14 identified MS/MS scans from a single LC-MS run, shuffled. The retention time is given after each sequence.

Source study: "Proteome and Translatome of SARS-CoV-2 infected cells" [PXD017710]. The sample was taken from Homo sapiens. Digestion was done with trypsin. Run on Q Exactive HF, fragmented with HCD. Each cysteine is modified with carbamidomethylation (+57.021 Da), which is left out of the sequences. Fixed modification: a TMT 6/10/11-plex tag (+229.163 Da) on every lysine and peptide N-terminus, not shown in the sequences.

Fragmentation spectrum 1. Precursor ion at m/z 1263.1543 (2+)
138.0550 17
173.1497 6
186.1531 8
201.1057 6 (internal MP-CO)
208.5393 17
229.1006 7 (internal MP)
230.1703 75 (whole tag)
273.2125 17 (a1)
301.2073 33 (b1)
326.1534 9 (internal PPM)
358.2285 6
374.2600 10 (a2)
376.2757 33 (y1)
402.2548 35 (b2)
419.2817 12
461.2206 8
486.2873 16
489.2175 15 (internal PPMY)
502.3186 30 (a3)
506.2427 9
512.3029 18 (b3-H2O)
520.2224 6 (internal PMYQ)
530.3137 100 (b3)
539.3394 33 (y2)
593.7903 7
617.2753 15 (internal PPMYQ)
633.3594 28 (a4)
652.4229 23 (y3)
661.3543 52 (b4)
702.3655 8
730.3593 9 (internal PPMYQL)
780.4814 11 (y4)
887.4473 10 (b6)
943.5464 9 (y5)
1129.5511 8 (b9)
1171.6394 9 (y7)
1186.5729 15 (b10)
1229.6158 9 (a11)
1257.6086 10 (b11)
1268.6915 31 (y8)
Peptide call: ATQMPEGGQGAPPMYQLYK (prob. 99%)
Retention time: 89.0 min

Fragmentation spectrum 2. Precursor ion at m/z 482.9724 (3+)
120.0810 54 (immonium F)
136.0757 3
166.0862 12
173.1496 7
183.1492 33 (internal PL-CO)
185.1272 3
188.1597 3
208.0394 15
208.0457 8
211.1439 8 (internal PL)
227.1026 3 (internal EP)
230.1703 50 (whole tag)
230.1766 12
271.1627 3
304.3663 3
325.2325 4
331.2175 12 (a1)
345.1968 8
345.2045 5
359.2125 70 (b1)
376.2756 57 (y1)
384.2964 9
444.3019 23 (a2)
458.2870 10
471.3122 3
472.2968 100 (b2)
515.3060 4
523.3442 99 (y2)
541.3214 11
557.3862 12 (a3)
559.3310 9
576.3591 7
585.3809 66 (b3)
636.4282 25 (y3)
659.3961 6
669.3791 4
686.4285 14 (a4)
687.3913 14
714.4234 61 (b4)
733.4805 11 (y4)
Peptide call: ELLEPLFK (prob. 99%)
Retention time: 115.5 min

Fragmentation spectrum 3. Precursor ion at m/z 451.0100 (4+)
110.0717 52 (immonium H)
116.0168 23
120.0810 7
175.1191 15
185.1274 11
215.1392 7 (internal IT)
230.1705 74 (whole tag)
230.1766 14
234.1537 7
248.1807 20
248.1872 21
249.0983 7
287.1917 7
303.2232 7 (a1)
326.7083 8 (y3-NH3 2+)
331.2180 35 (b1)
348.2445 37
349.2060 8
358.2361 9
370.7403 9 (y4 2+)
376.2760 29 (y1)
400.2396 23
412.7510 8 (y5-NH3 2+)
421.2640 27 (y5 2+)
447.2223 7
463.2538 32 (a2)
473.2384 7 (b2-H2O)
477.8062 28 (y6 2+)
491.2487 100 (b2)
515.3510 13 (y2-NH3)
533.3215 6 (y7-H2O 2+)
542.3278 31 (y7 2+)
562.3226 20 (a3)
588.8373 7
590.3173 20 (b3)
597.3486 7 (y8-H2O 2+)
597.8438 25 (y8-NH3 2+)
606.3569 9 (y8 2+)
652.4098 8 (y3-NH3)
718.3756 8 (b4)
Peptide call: TCVQEITAHRK (prob. 99%)
Retention time: 24.9 min

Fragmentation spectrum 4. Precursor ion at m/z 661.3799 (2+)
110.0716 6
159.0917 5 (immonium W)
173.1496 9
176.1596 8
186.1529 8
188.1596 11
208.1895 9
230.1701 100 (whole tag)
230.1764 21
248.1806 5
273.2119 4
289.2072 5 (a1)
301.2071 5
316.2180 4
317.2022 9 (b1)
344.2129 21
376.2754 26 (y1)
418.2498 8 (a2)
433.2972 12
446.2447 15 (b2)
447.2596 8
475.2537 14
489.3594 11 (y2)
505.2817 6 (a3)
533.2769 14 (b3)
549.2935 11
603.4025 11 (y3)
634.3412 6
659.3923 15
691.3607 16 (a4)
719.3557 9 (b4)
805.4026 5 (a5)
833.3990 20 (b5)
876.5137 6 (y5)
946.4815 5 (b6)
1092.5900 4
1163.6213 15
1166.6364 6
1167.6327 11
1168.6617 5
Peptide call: SESWNLK (prob. 99%)
Retention time: 55.4 min

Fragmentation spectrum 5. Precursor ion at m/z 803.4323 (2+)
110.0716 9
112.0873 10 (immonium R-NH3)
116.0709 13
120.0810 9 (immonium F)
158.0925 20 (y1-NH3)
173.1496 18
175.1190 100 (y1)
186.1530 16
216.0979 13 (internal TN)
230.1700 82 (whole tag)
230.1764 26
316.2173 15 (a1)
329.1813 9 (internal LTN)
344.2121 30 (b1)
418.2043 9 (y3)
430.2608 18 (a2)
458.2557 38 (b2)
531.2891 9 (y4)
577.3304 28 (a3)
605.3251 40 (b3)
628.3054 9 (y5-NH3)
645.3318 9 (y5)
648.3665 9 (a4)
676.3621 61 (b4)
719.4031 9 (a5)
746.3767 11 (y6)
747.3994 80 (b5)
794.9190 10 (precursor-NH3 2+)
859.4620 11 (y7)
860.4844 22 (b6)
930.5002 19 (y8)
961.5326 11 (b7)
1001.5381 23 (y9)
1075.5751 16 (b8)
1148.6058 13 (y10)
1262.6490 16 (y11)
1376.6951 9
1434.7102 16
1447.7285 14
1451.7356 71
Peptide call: NNFAALTNLQDR (prob. 99%)
Retention time: 72.8 min

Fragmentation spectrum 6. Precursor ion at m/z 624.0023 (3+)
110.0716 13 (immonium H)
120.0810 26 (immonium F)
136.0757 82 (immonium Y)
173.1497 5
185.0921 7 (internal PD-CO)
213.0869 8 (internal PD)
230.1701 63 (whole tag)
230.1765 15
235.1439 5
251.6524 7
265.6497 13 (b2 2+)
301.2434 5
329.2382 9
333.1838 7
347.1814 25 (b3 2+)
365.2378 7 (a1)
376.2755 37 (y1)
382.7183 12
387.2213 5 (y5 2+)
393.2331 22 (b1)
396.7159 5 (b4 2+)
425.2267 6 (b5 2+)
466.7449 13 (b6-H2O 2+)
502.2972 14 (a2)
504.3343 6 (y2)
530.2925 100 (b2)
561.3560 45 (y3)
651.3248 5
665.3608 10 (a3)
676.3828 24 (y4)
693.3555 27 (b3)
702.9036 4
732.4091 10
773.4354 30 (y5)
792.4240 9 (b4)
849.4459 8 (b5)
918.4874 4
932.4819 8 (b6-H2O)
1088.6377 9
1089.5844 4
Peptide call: YHYVGTFPDGQK (prob. 99%)
Retention time: 52.6 min

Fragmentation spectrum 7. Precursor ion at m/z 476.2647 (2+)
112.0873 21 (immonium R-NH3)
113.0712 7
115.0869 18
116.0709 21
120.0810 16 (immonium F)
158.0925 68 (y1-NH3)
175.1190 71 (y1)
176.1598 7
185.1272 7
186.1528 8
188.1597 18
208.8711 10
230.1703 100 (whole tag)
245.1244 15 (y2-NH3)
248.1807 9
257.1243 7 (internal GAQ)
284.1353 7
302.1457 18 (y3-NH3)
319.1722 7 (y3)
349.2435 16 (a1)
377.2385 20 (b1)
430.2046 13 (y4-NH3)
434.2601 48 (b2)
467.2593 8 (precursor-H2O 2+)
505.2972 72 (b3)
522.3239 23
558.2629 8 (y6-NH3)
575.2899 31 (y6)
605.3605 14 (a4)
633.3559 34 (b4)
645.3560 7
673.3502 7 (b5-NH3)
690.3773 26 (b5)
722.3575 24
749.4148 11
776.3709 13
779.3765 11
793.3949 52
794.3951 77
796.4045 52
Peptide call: FGAQGSR (prob. 99%)
Retention time: 14.5 min

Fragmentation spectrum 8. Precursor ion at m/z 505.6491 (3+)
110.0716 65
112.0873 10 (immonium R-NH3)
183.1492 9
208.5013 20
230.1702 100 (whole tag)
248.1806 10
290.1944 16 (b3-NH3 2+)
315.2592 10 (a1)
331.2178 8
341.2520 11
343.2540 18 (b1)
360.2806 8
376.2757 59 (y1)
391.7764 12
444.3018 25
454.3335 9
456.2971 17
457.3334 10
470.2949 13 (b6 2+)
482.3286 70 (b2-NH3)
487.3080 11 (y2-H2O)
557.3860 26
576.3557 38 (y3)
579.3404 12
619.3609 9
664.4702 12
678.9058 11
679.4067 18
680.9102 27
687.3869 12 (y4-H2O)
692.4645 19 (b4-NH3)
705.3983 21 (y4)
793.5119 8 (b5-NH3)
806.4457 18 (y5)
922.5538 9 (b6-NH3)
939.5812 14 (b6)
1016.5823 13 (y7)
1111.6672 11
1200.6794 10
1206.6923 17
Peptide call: IRPLTEAEK (prob. 99%)
Retention time: 42.3 min

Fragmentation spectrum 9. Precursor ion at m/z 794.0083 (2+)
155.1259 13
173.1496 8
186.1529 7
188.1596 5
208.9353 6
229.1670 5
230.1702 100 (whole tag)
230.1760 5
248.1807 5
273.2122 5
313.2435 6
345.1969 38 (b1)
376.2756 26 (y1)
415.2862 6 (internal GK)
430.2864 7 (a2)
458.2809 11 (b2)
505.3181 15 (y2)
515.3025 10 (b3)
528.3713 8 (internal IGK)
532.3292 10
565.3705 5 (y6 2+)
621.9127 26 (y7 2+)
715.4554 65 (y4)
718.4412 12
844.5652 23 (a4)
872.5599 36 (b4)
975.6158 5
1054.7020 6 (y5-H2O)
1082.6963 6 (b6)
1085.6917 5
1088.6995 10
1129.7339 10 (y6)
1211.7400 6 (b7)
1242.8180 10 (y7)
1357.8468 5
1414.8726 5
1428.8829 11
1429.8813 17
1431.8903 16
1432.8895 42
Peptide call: DIGKPIEK (prob. 99%)
Retention time: 48.1 min

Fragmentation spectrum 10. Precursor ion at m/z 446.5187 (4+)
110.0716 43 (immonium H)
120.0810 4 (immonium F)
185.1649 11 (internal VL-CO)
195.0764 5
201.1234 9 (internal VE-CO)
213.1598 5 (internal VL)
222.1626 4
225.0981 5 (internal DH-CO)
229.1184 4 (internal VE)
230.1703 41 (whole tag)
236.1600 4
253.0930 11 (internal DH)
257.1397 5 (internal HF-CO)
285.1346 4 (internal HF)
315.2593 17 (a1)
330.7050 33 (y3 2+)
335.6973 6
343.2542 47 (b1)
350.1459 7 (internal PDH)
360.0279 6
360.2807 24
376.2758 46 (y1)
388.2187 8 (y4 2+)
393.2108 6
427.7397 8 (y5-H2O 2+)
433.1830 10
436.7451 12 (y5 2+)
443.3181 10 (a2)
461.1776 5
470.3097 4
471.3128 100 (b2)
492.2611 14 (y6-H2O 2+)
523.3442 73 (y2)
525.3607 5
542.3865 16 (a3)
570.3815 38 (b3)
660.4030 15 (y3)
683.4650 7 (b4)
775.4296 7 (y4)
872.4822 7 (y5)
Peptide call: IQVLVEPDHFK (prob. 99%)
Retention time: 88.6 min

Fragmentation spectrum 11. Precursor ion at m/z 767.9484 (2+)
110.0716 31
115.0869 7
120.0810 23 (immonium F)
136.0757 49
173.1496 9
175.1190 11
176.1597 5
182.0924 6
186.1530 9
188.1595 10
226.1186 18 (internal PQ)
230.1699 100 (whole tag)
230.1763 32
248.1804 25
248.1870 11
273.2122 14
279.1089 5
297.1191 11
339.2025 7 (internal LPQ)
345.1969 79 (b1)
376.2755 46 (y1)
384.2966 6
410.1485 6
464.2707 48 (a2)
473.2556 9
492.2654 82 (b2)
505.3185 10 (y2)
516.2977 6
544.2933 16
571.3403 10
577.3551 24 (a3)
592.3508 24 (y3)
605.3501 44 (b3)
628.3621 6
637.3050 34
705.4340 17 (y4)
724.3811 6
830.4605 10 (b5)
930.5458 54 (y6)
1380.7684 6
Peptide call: DFLPQLSEK (prob. 99%)
Retention time: 94.2 min

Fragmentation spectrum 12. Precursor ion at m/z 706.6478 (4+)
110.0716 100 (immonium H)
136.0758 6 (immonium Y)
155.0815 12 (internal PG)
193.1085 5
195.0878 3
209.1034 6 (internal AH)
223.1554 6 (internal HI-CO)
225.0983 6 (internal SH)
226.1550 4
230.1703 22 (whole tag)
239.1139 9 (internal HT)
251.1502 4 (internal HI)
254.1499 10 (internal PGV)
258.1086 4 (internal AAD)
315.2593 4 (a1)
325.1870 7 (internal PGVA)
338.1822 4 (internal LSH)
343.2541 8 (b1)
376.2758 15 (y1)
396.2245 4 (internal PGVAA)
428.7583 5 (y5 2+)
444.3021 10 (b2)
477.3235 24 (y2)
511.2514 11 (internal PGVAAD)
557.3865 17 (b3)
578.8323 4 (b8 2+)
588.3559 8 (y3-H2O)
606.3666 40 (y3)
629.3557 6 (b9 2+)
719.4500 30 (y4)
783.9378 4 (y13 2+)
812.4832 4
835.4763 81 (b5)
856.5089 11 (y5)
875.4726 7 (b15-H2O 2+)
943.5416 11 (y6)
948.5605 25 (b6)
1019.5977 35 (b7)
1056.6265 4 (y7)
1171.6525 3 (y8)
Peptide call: LTLYDIAHTPGVAADLSHIETK (prob. 99%)
Retention time: 117.1 min

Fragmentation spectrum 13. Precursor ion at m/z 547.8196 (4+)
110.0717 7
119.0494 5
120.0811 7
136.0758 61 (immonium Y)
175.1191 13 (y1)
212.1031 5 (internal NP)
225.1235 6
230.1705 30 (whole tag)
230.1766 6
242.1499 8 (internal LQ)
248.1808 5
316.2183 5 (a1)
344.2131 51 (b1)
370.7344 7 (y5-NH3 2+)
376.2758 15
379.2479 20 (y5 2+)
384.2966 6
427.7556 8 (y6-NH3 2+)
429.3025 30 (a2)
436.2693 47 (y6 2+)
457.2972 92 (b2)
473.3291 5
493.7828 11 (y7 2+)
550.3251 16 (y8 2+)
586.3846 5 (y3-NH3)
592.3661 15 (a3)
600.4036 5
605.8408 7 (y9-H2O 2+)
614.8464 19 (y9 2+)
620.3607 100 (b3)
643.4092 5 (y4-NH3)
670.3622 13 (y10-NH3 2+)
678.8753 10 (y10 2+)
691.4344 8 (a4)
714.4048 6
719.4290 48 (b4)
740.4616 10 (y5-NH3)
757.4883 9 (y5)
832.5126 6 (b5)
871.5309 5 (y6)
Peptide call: NIYVLQELDNPGAKR (prob. 99%)
Retention time: 89.4 min

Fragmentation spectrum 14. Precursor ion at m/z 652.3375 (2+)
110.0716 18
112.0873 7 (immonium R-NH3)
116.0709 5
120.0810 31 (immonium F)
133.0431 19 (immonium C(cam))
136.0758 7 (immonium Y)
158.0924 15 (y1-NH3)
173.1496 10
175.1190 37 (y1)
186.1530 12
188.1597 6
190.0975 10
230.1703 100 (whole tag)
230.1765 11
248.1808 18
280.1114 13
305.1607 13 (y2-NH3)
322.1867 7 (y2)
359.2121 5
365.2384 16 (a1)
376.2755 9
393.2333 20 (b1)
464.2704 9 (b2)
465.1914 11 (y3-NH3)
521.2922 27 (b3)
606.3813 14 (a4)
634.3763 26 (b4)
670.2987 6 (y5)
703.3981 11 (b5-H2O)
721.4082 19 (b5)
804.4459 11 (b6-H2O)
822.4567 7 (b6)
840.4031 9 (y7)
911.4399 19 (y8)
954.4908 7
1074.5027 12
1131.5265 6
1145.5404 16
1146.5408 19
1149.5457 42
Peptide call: YAGLSTCFR (prob. 99%)
Retention time: 58.1 min